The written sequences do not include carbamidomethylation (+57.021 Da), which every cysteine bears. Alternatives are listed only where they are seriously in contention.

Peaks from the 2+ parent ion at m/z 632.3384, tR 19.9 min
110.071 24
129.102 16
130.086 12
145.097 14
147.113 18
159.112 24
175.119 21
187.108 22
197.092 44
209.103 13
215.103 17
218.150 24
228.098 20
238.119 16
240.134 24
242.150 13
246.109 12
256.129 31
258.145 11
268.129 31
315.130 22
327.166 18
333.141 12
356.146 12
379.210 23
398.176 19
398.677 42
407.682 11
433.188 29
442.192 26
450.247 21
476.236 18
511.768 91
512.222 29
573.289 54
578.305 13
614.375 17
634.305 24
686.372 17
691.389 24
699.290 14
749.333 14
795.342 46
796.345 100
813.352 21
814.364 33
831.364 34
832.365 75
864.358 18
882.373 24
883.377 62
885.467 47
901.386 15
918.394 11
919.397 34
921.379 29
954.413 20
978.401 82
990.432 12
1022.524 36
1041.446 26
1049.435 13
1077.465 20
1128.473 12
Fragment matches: 110.07 H immonium, 129.10 y1-H2O, 130.09 y1-NH3, 147.11 y1, 218.15 y2, 242.15 b2, 356.15 int PEE, 379.21 b3, 450.25 b4, 476.24 y4, 511.77 y9 2+, 573.29 y5, 578.31 b5, 686.37 y6, 691.39 b6, 885.47 y8, 1022.52 y9
Candidate peptides:
1) LQHAQLPEEAK, probability 0.99
Theoretical neutral mass: 1262.6619 Da | Bond coverage: 8 of 10 | Observed mass: 1262.662 Da

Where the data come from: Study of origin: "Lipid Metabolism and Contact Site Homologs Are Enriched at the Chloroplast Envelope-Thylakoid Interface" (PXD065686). The sample comes from Lathyrus oleraceus. The sample: material: chloroplast membrane fraction; extract: sucrose gradient membrane fraction, in-gel tryptic digest. The enzyme used for digestion was trypsin. Data were collected on Orbitrap Eclipse.